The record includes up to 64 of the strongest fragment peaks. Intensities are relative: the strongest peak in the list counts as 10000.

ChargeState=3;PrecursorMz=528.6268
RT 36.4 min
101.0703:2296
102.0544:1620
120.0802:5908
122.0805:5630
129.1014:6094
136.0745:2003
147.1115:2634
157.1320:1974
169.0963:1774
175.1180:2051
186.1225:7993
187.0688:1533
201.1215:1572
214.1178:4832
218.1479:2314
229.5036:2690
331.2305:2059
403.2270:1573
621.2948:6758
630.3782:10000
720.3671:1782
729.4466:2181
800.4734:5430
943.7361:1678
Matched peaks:
m/z 147.1115: y(1)
m/z 218.1479: y(2)
m/z 331.2305: y(3)
m/z 630.3782: y(6)
m/z 729.4466: y(7)
m/z 800.4734: y(8)
m/z 214.1178: b(2)
m/z 129.1014: y(1)-H2O
m/z 201.1215: y(2)-NH3
m/z 186.1225: a(2)
m/z 187.0688: int. DA
m/z 101.0703: immonium Q
m/z 102.0544: immonium E
Candidates:
1. NVALEEQAVDAIIAK - 0.99
Modifications: none | Formula: C69H118N18O24 | Matched intensity: 60% | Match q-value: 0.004 | Taxon: Vibrio cholerae | Observed mass: 1582.859 Da

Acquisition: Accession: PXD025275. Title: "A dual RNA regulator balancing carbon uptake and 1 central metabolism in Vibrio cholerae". The origin of the sample is Vibrio cholerae O1 biovar El Tor str. N16961. The sample: material: cell lysate immunoprecipitate; genotype: wild type with empty vector control; treatment: anti-FLAG pull-down; medium: LB; time: mid-log phase. Protease: trypsin. Instrument used: Q Exactive Plus. Fragmentation used: HCD.